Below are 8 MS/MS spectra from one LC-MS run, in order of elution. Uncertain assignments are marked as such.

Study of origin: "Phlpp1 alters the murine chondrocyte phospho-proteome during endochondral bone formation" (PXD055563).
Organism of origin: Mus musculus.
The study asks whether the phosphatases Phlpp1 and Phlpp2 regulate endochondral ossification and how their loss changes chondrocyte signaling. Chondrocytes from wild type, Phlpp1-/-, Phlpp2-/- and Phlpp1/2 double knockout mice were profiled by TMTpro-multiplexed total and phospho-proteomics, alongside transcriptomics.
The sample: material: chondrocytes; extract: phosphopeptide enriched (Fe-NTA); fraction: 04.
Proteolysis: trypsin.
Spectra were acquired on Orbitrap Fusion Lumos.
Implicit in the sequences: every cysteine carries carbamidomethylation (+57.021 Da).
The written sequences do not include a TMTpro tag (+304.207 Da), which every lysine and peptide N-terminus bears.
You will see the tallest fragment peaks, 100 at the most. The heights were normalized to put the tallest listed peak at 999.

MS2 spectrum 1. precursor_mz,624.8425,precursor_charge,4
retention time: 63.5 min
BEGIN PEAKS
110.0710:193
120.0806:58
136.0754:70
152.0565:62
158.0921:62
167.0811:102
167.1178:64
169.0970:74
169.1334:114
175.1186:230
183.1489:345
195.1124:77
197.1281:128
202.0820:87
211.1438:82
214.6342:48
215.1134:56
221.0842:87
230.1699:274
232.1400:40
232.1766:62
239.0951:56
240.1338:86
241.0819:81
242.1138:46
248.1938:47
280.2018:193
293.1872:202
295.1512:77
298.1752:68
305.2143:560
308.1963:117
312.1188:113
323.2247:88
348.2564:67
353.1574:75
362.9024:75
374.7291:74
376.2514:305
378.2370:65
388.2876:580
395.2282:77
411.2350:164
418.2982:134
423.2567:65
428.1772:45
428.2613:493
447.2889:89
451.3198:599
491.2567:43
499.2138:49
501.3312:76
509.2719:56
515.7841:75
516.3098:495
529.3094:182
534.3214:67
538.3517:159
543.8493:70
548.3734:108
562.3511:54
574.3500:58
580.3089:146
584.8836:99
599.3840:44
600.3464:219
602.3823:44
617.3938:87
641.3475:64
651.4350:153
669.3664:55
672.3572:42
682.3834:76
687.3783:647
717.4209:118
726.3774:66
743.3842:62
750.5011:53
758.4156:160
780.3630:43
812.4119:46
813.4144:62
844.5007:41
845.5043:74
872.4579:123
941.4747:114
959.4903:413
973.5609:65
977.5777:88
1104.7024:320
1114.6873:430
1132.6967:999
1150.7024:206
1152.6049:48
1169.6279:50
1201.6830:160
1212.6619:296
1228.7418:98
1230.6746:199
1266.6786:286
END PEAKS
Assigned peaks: {"y1 +R": 175.1186, "y2 +G": 232.1400, "y4 +PV": 428.2613, "y4^2+": 214.6342, "y5 +T": 529.3094, "y6 +A": 600.3464, "y7 +S": 687.3783, "y8 +A": 758.4156, "y9 +N": 872.4579, "y10 +S": 959.4903, "y12 +PI": 1169.6279, "y13 +P": 1266.6786, "b1 +A": 376.2514, "b2 +A": 447.2889, "b6": 1230.6746, "y1-NH3": 158.0921, "y2-NH3": 215.1134, "y4-NH3": 411.2350, "y7-H2O": 669.3664, "y10-H2O": 941.4747, "y12-NH3": 1152.6049, "b3-H3PO4": 516.3098, "b5-H2O": 780.3630, "b6-H3PO4": 1132.6967, "b6-H2O": 1212.6619, "a1": 348.2564, "internal PIS": 298.1752, "internal PPI": 308.1963, "internal PPIS": 395.2282, "internal PPISN": 509.2719, "internal PPISNA": 580.3089, "internal PSK-H2O": 599.3840, "internal PSK": 617.3938, "whole tag": 305.2143}
Ranking:
1. AAS(ph)PSKPPISNASATPVGR - highly likely, 95%
Modified residues: phosphorylation on S3; Molecular formula: C93[13C]14H181N26[15N]4O35P; Precursor error: +0.6 ppm; From protein: Anillin (Anln, Q8K298); Protein's organism: Mus musculus; Observed mass: 2495.341 Da

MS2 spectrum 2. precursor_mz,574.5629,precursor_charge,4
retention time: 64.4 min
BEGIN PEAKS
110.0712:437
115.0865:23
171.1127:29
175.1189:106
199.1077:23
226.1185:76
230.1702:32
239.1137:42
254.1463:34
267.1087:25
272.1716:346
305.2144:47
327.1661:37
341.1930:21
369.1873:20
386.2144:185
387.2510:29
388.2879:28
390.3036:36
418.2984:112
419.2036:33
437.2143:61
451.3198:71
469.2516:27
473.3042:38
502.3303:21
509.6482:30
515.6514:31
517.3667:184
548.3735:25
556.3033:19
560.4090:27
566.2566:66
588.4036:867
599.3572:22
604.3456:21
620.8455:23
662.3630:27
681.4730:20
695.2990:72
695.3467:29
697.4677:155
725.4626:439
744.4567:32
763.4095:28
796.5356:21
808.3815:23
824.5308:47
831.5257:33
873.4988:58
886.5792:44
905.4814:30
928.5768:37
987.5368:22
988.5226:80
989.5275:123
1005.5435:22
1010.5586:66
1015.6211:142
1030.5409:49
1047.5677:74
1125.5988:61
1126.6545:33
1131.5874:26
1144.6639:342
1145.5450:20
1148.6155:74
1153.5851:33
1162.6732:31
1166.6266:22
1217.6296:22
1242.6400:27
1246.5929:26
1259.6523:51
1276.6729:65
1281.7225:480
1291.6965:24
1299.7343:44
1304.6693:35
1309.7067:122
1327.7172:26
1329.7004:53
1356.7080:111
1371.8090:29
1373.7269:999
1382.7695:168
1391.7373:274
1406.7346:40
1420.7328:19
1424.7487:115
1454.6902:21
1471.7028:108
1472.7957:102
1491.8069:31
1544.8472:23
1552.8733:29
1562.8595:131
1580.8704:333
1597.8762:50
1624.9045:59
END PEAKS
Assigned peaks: {"y1 +R": 175.1189, "y3 +PN": 386.2144, "y9": 1145.5450, "y10 +T": 1246.5929, "y12 +PQ": 1471.7028, "b1 +I": 418.2984, "b2 +V": 517.3667, "b3 +A": 588.4036, "b4 +H": 725.4626, "b5 +V": 824.5308, "y3-NH3": 369.1873, "y4-H3PO4": 469.2516, "y6-H3PO4": 695.3467, "y9-H3PO4": 1047.5677, "y10-H3PO4": 1148.6155, "y11-H3PO4": 1276.6729, "y12-H3PO4": 1373.7269, "y12-NH3": 1454.6902, "y13-H3PO4": 1472.7957, "a1": 390.3036, "a3": 560.4090, "a4": 697.4677, "a5": 796.5356, "internal VA": 171.1127, "internal TP": 199.1077, "internal PQ": 226.1185, "internal PQT": 327.1661, "H immonium": 110.0712, "whole tag": 305.2144}
Ranking:
1. IVAHVPQTPVRPET(ph)PNR - almost certain, 98%
Modified residues: phosphorylation on T14; Molecular formula: C92[13C]7H165N28[15N]2O30P; Precursor error: +0.2 ppm; From protein: Transcription initiation factor TFIID subunit 3 (Taf3, Q5HZG4); Protein's organism: Mus musculus; Observed mass: 2294.222 Da

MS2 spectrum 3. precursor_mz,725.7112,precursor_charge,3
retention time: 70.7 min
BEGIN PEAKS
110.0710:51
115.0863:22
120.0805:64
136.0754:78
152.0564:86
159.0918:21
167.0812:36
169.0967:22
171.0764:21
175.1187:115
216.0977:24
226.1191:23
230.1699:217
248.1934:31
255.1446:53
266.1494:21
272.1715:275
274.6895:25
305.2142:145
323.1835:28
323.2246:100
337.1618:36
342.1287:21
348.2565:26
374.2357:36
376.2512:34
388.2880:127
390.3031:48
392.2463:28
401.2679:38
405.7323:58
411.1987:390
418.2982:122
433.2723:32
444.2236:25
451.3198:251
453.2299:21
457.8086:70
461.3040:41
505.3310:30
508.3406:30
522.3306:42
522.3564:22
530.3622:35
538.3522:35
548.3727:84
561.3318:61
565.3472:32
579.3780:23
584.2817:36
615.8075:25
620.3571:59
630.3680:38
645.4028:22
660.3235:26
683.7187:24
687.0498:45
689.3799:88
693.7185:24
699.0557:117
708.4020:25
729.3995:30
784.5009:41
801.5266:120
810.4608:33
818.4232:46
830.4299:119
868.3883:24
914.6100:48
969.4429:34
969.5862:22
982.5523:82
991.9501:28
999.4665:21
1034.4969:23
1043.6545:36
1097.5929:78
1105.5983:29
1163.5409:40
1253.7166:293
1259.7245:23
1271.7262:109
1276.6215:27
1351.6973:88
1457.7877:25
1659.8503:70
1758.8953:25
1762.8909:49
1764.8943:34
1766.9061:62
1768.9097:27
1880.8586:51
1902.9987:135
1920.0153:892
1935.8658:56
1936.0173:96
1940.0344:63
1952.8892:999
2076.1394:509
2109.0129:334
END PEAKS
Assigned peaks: {"y1 +R": 175.1187, "y2 +P": 272.1715, "y4 +PK": 801.5266, "y4^2+": 401.2679, "y5 +L": 914.6100, "y5^2+": 457.8086, "y6 +E": 1043.6545, "y6^2+": 522.3306, "y8 +SE": 1259.7245, "y8^2+": 630.3680, "b1 +I": 418.2982, "b2 +S": 505.3310, "b3 +D": 620.3571, "y2-NH3": 255.1446, "y4-NH3": 784.5009, "y10-H3PO4": 1457.7877, "y10-H3PO4^2+": 729.3995, "y12-H3PO4": 1659.8503, "y12-H3PO4^2+": 830.4299, "b4-H3PO4": 689.3799, "b5-H3PO4": 818.4232, "b7-H3PO4": 1034.4969, "b8-H3PO4": 1163.5409, "b9-H3PO4": 1276.6215, "a1": 390.3031, "whole tag": 305.2142}
Ranking:
1. ISDS(ph)ESEELPKPR - almost certain, 99%
Modified residues: phosphorylation on S4; Molecular formula: C78[13C]14H154N19[15N]4O34P; Precursor error: +0.0 ppm; From protein: Protein IWS1 homolog (Iws1, Q8C1D8); Protein's organism: Mus musculus; Observed mass: 2174.112 Da

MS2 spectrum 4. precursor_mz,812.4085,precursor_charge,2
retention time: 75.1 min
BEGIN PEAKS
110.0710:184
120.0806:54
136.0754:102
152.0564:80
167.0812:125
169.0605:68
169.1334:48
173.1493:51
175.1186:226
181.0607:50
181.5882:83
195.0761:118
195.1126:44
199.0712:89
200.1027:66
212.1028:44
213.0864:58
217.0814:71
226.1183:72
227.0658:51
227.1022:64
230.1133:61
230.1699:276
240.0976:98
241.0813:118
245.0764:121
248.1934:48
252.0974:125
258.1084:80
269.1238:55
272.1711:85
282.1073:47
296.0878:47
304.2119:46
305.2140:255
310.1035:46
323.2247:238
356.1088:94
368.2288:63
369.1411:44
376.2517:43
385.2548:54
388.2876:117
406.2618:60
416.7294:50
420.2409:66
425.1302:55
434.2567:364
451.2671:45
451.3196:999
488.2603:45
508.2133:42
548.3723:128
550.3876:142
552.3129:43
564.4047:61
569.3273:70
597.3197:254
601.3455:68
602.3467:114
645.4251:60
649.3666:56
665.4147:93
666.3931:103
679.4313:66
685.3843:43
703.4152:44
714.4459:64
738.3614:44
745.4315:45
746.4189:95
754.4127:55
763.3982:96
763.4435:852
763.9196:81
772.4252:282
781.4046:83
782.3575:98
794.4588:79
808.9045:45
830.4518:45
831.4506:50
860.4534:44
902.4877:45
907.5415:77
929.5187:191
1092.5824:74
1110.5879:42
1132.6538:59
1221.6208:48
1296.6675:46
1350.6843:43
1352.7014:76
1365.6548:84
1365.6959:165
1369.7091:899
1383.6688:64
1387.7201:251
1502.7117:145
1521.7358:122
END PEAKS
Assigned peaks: {"y1 +R": 175.1186, "y3 +PL": 385.2548, "y6 +PPS": 666.3931, "y7 +P": 763.4435, "b1 +E": 434.2567, "b2 +Y": 597.3197, "y3-NH3": 368.2288, "y5-NH3": 552.3129, "y6-NH3": 649.3666, "y7-H2O": 745.4315, "y7-NH3": 746.4189, "y9-H3PO4": 929.5187, "y10-H3PO4": 1092.5824, "b4-H3PO4": 763.3982, "b5-H3PO4": 860.4534, "a1": 406.2618, "a2": 569.3273, "Y immonium": 136.0754, "whole tag": 305.2140}
Ranking:
1. EYPS(ph)PPPSPLR - almost certain, 99%
Modified residues: phosphorylation on S4; Molecular formula: C65[13C]7H112N15[15N]2O23P; Precursor error: -0.3 ppm; From protein: Protein TANC2 (Tanc2, A2A690); Protein's organism: Mus musculus; Observed mass: 1622.802 Da

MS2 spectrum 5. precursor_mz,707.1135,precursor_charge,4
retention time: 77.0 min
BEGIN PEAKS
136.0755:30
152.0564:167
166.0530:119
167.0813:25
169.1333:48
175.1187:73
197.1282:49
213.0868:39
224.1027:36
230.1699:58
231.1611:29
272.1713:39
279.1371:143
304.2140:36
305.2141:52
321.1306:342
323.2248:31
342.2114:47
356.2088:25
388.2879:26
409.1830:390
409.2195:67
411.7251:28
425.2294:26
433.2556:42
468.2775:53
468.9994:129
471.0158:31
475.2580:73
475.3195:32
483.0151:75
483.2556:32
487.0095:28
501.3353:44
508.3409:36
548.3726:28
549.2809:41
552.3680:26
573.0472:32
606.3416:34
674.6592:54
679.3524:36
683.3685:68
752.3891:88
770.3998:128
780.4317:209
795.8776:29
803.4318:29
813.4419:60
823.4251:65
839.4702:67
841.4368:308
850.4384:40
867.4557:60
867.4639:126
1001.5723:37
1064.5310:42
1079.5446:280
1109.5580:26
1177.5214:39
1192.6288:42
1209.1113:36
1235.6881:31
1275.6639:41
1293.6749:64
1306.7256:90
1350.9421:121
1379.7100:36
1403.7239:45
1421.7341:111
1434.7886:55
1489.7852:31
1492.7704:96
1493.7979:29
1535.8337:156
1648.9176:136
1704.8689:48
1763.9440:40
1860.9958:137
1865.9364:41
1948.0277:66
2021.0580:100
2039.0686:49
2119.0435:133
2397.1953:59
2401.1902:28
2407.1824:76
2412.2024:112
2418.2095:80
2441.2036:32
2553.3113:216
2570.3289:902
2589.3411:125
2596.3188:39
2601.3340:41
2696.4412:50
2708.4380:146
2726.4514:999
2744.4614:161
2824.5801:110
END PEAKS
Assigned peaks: {"y1 +R": 175.1187, "y2^2+ +K": 304.2140, "y4^2+ +EE": 433.2556, "y7 +LQE": 1235.6881, "y8 +A": 1306.7256, "y9 +Q": 1434.7886, "y10 +T": 1535.8337, "y11 +I": 1648.9176, "y12 +D": 1763.9440, "y13 +P": 1860.9958, "y14 +S": 1948.0277, "b1^2+ +R": 231.1611, "b3^2+ +SY": 356.2088, "b7": 1177.5214, "b11^2+": 795.8776, "b4-H3PO4": 780.4317, "b5-H3PO4": 867.4639, "b7-H3PO4": 1079.5446, "b8-H3PO4": 1192.6288, "b9-H3PO4": 1293.6749, "b10-H3PO4": 1421.7341, "b11-H3PO4": 1492.7704, "b12-H3PO4^2+": 803.4318, "Y immonium": 136.0755, "whole tag": 305.2141}
Ranking:
1. RSYS(ph)SPDITQALQEEEKR - about even, 50%
2. RSYSS(ph)PDITQALQEEEKR - about even, 45%
The peaks do not settle the modification site.
From protein: Ubiquitin carboxyl-terminal hydrolase 8 (Usp8, Q80U87); Protein's organism: Mus musculus; Observed mass: 2824.425 Da

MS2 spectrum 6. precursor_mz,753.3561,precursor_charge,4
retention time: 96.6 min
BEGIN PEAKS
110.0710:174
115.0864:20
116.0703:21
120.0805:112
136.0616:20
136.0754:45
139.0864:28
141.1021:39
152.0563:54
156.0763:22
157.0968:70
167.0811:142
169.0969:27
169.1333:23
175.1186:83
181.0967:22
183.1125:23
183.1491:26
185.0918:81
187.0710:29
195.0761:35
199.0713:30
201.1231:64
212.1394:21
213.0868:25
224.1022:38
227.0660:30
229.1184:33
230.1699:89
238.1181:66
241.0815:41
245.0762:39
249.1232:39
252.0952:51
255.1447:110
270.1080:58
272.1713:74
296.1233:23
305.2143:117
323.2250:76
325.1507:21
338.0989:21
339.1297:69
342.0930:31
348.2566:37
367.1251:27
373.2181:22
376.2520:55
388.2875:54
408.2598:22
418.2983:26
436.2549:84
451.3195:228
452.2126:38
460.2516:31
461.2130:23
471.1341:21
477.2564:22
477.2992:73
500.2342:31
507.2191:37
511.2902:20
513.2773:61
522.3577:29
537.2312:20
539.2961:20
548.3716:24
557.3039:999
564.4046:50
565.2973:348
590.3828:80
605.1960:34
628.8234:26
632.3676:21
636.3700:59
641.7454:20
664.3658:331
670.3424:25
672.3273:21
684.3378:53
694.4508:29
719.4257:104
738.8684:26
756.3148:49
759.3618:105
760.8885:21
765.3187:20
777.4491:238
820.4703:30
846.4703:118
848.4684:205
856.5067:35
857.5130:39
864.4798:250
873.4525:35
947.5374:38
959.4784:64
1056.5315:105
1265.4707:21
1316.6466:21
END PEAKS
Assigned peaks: {"y1 +R": 175.1186, "y2 +P": 272.1713, "y3 +T": 373.2181, "y4 +S": 460.2516, "y5 +P": 557.3039, "y6 +D": 672.3273, "y7 +S": 759.3618, "y9 +SL": 959.4784, "y10 +P": 1056.5315, "b1 +M": 436.2549, "b2 +E": 565.2973, "b3 +V": 664.3658, "b4 +L": 777.4491, "b5 +S": 864.4798, "y2-NH3": 255.1447, "y5-H2O": 539.2961, "b5-H2O": 846.4703, "a1": 408.2598, "a3": 636.3700, "internal PA-CO": 141.1021, "internal SP-CO": 157.0968, "internal SP-H2O": 167.0811, "internal PA": 169.0969, "internal LS-H2O": 183.1125, "internal SP": 185.0918, "internal LS": 201.1231, "internal DP": 213.0868, "internal EV": 229.1184, "internal PGD": 270.1080, "internal PSLSD": 500.2342, "internal PAS(ph)PGD": 605.1960, "whole tag": 305.2143}
Ranking:
1. MEVLSPAS(ph)PGDLSDGNPSLSDPSTPR - more likely than not, 75%
2. MEVLSPASPGDLS(ph)DGNPSLSDPSTPR - less likely, 20%
The peaks do not settle the modification site.
From protein: Myb/SANT-like DNA-binding domain-containing protein 2 (Msantd2, Q6NZR2); Protein's organism: Mus musculus; Observed mass: 3009.395 Da

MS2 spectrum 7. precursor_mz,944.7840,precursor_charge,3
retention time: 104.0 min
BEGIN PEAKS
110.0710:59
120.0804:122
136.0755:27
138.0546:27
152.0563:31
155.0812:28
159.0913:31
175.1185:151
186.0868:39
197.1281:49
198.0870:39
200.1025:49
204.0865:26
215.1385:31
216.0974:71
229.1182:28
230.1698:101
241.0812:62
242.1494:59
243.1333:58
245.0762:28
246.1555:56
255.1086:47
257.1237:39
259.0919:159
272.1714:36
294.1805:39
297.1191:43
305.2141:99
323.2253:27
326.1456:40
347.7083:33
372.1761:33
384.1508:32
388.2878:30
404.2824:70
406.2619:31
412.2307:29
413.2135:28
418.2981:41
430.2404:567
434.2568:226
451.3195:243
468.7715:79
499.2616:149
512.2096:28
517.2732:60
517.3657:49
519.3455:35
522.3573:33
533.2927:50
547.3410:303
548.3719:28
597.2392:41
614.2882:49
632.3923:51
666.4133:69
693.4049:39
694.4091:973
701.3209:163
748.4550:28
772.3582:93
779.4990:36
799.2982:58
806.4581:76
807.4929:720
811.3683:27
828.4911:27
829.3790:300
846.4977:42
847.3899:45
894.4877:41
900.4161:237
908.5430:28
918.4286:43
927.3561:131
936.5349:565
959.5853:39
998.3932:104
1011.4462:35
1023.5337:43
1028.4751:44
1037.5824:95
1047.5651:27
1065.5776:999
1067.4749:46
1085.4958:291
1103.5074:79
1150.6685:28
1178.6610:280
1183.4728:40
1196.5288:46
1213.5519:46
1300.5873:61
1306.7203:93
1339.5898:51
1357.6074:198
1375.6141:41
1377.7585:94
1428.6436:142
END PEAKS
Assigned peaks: {"y1 +R": 175.1185, "y2 +A": 246.1555, "y4 +PS": 430.2404, "y5 +S(ph)": 597.2392, "y7 +SD": 799.2982, "y9 +GA": 927.3561, "y10 +A": 998.3932, "y12 +GQ": 1183.4728, "b1 +E": 434.2568, "b2 +L": 547.3410, "b3 +F": 694.4091, "b4 +I": 807.4929, "b5 +E": 936.5349, "b6 +E": 1065.5776, "b7 +I": 1178.6610, "b8 +Q": 1306.7203, "b9 +A": 1377.7585, "y4-H2O": 412.2307, "y4-NH3": 413.2135, "y5-H3PO4": 499.2616, "y6-H3PO4": 614.2882, "y7-H3PO4": 701.3209, "y8-H3PO4": 772.3582, "y9-H3PO4": 829.3790, "y10-H3PO4": 900.4161, "y11-H3PO4": 1028.4751, "y12-H3PO4": 1085.4958, "y13-H3PO4": 1213.5519, "y14-H3PO4": 1300.5873, "y15-H3PO4": 1357.6074, "y16-H3PO4": 1428.6436, "b6-H2O": 1047.5651, "a1": 406.2619, "a2": 519.3455, "a3": 666.4133, "a4": 779.4990, "a5": 908.5430, "a6": 1037.5824, "a7": 1150.6685, "internal QG": 186.0868, "internal SQ-H2O": 198.0870, "internal QA": 200.1025, "internal IE-CO": 215.1385, "internal SQ": 216.0974, "internal EE-H2O": 241.0812, "internal IQ": 242.1494, "internal IE": 243.1333, "internal QAG": 257.1237, "internal EE": 259.0919, "internal IEE": 372.1761, "F immonium": 120.0804, "whole tag": 305.2141}
Ranking:
1. ELFIEEIQAGSQGQAGASDS(ph)PSAR - almost certain, 99%
Modified residues: phosphorylation on S20; Molecular formula: C110[13C]7H188N31[15N]2O46P; Precursor error: +0.1 ppm; From protein: Homeobox protein cut-like 1 (Cux1, P53564); Protein's organism: Mus musculus; Observed mass: 2831.330 Da

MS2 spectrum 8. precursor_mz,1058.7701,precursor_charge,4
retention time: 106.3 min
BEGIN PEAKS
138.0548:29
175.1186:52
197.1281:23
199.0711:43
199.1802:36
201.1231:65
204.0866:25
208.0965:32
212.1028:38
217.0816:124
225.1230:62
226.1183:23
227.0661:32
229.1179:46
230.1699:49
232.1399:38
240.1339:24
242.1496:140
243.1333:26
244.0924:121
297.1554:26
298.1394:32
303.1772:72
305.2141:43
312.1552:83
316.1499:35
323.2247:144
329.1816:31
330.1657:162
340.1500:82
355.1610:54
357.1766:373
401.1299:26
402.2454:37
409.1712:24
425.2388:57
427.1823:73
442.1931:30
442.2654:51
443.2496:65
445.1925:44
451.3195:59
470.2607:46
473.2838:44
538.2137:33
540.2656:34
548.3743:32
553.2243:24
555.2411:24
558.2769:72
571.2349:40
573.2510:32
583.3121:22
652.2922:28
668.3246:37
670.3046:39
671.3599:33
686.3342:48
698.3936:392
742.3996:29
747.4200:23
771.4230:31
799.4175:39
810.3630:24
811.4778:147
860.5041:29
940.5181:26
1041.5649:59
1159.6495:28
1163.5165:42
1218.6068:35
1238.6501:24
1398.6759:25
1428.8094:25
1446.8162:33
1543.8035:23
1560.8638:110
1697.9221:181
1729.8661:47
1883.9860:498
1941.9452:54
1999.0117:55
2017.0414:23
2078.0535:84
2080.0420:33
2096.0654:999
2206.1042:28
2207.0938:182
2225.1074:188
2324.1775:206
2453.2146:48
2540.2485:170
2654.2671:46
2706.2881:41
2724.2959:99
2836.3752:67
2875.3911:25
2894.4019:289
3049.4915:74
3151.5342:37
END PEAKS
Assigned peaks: {"y1 +R": 175.1186, "y2 +G": 232.1399, "y3 +A": 303.1772, "y4 +V": 402.2454, "y5 +A": 473.2838, "y7 +PQ": 698.3936, "y8 +L": 811.4778, "y9 +E": 940.5181, "y10 +T": 1041.5649, "y12-H3PO4": 1238.6501, "whole tag": 305.2141}
Ranking:
1. LQDISELLATGVGLSDSEVEPDGEHNT(ph)TELPQAVAGR - about even, 40%
2. LQDIS(ph)ELLATGVGLSDSEVEPDGEHNTTELPQAVAGR - less likely, 30%
3. LQDISELLATGVGLS(ph)DSEVEPDGEHNTTELPQAVAGR - less likely, 5%
4. LQDISELLATGVGLSDS(ph)EVEPDGEHNTTELPQAVAGR - less likely, 5%
The peaks do not settle the modification site.
From protein: Suppressor of SWI4 1 homolog (Ppan, Q91YU8); Protein's organism: Mus musculus; Observed mass: 4231.051 Da